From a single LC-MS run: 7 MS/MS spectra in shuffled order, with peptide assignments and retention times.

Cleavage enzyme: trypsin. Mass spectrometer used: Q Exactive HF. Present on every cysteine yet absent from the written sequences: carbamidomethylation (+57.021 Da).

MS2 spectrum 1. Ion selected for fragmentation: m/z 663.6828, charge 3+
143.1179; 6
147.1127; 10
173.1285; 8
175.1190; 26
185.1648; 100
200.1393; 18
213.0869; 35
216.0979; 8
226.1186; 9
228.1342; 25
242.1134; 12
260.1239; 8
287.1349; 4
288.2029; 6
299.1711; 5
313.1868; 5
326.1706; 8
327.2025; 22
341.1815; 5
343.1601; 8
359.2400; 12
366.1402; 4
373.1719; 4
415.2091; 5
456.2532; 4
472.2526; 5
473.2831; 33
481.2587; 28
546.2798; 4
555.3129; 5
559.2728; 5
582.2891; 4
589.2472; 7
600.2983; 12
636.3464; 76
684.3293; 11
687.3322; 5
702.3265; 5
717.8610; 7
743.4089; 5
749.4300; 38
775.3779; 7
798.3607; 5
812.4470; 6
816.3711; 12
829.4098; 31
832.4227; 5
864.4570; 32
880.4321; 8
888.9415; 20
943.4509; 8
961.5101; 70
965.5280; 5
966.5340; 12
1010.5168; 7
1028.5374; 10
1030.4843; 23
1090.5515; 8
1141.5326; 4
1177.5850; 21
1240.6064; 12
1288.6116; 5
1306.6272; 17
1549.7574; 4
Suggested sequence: VINLDKESEPDIYNAIR [99%]
Annotated peaks:
175.1190 → y1
185.1648 → a2
200.1393 → internal IN-CO
213.0869 → internal PD
228.1342 → internal IN
288.2029 → y2
299.1711 → internal NAI
326.1706 → internal PDI
327.2025 → b3
343.1601 → internal NLD
359.2400 → y3
373.1719 → internal DKE
456.2532 → y4-NH3
472.2526 → y8-H2O^2
473.2831 → y4
481.2587 → y8^2
555.3129 → b5
636.3464 → y5
717.8610 → y12^2
749.4300 → y6
775.3779 → y13^2
812.4470 → b7
864.4570 → y7
880.4321 → y15-NH3^2
888.9415 → y15^2
961.5101 → y8
1010.5168 → b9-H2O
1090.5515 → y9
1177.5850 → y10
1240.6064 → b11
1288.6116 → y11-H2O
1306.6272 → y11
1549.7574 → y13
Recorded at 45.1 min

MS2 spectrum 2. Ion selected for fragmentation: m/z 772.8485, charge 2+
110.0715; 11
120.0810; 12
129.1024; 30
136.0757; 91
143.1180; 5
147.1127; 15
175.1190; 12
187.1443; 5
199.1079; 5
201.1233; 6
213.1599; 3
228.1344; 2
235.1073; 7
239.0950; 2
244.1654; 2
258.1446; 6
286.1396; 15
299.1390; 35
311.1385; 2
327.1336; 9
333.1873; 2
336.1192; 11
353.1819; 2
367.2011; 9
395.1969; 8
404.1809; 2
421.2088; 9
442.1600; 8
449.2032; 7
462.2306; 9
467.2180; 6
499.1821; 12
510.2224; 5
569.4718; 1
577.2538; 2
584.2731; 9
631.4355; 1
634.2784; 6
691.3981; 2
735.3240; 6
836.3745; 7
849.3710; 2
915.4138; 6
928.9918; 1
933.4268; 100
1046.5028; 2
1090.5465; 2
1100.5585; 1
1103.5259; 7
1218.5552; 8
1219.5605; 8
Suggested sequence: YYDGLPTTGDETGR [99%]
Annotated peaks:
136.0757 → imm(Y)
175.1190 → y1
199.1079 → internal PT
286.1396 → internal DGL
299.1390 → a2
327.1336 → b2
333.1873 → y3
336.1192 → internal YDG
442.1600 → b3
449.2032 → internal YDGL
462.2306 → y4
467.2180 → y9^2
499.1821 → b4
577.2538 → y5
634.2784 → y6
735.3240 → y7
836.3745 → y8
915.4138 → y9-H2O
933.4268 → y9
1046.5028 → y10
1103.5259 → y11
1218.5552 → y12
1219.5605 → y12 M+1
Recorded at 31.1 min

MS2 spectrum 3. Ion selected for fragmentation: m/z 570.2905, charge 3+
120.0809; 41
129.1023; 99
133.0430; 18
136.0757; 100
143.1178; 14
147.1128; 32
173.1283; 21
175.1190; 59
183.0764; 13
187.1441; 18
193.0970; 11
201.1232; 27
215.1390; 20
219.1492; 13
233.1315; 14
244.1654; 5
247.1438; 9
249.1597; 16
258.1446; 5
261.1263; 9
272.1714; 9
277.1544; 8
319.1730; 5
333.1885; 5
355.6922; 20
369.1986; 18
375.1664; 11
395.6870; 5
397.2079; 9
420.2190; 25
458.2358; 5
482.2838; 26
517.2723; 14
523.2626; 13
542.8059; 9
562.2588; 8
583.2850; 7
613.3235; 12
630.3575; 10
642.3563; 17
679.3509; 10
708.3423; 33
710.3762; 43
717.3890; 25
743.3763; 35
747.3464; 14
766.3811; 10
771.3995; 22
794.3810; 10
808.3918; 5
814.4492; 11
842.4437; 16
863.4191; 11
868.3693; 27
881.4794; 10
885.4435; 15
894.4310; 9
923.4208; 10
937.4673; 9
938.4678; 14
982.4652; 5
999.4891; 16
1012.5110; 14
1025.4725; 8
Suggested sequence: RVDSLAENNPMLGHR [99%]
Annotated peaks:
120.0809 → b2-NH3^2
175.1190 → y1
233.1315 → y4-NH3^2
355.6922 → y6^2
369.1986 → y3
458.2358 → b4
482.2838 → y4
613.3235 → y5
642.3563 → b6
710.3762 → y6
771.3995 → b7
885.4435 → b8
938.4678 → y8
982.4652 → b9-NH3
999.4891 → b9
Recorded at 23.9 min

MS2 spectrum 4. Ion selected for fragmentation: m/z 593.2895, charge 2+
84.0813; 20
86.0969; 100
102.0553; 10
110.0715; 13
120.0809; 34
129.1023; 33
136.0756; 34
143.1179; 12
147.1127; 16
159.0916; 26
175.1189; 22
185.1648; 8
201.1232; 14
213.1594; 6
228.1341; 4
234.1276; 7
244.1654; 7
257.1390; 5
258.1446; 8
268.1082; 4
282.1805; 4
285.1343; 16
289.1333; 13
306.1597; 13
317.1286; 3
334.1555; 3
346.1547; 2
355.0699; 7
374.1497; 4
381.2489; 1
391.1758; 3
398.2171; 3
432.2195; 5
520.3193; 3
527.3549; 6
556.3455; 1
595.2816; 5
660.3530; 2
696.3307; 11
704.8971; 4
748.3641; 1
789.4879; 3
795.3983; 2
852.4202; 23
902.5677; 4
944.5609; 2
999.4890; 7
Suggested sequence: WFGVTYAADR [99%]
Annotated peaks:
120.0809 → imm(F)
136.0756 → imm(Y)
159.0916 → imm(W)
175.1189 → y1
258.1446 → internal GVT
306.1597 → a2
334.1555 → b2
391.1758 → b3
432.2195 → y4
595.2816 → y5
696.3307 → y6
795.3983 → y7
852.4202 → y8
999.4890 → y9
Recorded at 46.4 min

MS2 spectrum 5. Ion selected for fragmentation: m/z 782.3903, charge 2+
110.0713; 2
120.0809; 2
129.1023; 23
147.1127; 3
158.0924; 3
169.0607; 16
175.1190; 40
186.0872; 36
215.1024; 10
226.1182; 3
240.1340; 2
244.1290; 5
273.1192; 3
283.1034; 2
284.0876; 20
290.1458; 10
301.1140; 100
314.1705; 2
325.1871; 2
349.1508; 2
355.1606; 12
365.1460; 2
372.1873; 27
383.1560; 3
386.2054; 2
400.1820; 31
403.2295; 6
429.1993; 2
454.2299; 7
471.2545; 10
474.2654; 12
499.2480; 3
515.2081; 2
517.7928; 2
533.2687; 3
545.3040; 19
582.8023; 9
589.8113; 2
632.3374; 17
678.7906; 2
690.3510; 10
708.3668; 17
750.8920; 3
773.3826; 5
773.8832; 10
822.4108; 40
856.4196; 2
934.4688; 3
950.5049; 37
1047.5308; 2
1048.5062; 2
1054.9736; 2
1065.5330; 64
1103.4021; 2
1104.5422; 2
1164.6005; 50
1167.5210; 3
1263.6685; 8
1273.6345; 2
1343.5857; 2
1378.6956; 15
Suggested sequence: GQDVVDKNYAAIDR [99%]
Annotated peaks:
158.0924 → a2
169.0607 → b2-NH3
175.1190 → y1
186.0872 → b2
215.1024 → internal DV
244.1290 → internal DK
273.1192 → a3
283.1034 → b3-H2O
284.0876 → b3-NH3
290.1458 → y2
301.1140 → b3
314.1705 → internal DVV
349.1508 → internal NYA
372.1873 → a4
383.1560 → b4-NH3
386.2054 → y3-NH3
400.1820 → b4
403.2295 → y3
429.1993 → internal DVVD
471.2545 → a5
474.2654 → y4
499.2480 → b5
533.2687 → y9^2
545.3040 → y5
582.8023 → y10^2
632.3374 → y11^2
690.3510 → y6-H2O
708.3668 → y6
773.3826 → precursor-H2O^2
773.8832 → precursor-NH3^2
822.4108 → y7
856.4196 → b8
950.5049 → y8
1047.5308 → y9-H2O
1048.5062 → y9-NH3
1065.5330 → y9
1164.6005 → y10
1263.6685 → y11
1378.6956 → y12
Recorded at 21.8 min

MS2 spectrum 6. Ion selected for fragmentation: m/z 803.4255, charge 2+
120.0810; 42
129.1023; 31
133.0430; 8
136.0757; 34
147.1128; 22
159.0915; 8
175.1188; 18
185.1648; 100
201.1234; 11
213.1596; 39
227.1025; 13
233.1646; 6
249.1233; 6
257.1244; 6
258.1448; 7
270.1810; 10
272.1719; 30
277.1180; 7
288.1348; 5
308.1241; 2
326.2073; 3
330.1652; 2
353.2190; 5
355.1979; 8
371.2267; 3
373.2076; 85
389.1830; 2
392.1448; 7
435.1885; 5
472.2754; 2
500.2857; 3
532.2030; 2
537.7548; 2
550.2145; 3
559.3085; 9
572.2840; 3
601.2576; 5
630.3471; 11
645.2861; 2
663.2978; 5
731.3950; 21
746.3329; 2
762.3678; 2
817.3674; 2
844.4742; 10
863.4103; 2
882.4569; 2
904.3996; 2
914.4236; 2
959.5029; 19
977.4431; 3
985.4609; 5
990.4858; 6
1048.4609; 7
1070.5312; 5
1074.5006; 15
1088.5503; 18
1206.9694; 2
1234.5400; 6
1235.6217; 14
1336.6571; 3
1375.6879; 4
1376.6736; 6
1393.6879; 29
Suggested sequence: VIGTFEDITASVPEK [99%]
Annotated peaks:
120.0810 → imm(F)
129.1023 → y1-H2O
147.1128 → y1
185.1648 → a2
213.1596 → b2
227.1025 → internal PE
249.1233 → internal TF
258.1448 → y2-H2O
270.1810 → b3
277.1180 → internal FE
330.1652 → internal DIT
353.2190 → b4-H2O
355.1979 → y3-H2O
371.2267 → b4
373.2076 → y3
392.1448 → internal FED
435.1885 → internal GTFE
472.2754 → y4
500.2857 → b5-H2O
559.3085 → y5
630.3471 → y6
731.3950 → y7
762.3678 → b7
844.4742 → y8
959.5029 → y9
1070.5312 → y10-H2O
1088.5503 → y10
1235.6217 → y11
1336.6571 → y12
1375.6879 → y13-H2O
1376.6736 → y13-NH3
1393.6879 → y13
Recorded at 52.2 min

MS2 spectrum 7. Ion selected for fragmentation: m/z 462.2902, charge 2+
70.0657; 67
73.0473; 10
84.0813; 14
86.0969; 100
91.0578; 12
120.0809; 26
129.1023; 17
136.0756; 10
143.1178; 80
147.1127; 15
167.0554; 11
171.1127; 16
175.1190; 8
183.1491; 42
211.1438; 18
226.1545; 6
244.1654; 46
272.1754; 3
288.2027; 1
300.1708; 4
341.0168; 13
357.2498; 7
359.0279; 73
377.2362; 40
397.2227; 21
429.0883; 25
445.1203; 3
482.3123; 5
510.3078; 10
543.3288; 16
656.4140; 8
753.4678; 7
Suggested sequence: GLPIWLPK [99%]
Annotated peaks:
70.0657 → imm(P)
84.0813 → imm(K-NH3)
86.0969 → imm(L/I)
129.1023 → y1-H2O
143.1178 → a2
147.1127 → y1
171.1127 → b2
183.1491 → internal LP-CO
211.1438 → internal LP
226.1545 → y2-H2O
244.1654 → y2
272.1754 → internal IW-CO
300.1708 → internal IW
357.2498 → y3
377.2362 → y6^2
397.2227 → internal PIW
510.3078 → internal LPIW
543.3288 → y4
656.4140 → y5
753.4678 → y6
Recorded at 58.2 min